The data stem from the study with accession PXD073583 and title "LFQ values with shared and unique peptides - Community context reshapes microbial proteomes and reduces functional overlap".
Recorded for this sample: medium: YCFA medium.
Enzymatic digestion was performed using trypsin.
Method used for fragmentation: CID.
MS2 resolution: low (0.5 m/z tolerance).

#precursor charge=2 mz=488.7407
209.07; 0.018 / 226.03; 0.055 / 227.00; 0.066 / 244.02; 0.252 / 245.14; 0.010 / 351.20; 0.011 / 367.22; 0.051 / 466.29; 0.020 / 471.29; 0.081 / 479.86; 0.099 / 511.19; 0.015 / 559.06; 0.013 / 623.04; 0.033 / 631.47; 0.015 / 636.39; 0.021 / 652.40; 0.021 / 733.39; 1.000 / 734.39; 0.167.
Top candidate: DQPGLDFGK [0.99]
Calculated monoisotopic mass: 975.4662 Da
Precursor mass error: +0.7 ppm
Cleavages seen: 4 of 8
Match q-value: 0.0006
Protein: Glucose-1-phosphate adenylyltransferase (glgC, A0A1M5XXM6)
Species: Butyrivibrio fibrisolvens
Neutral mass: 975.467 Da
Fragment ions: 226.03 (b2-H2O); 227.00 (b2-NH3); 244.02 (b2); 351.20 (y3); 367.22 (y7²⁺); 466.29 (y4); 479.86 (prec-H2O²⁺); 511.19 (b5); 636.39 (y6); 733.39 (y7); 734.39 (y7 13C)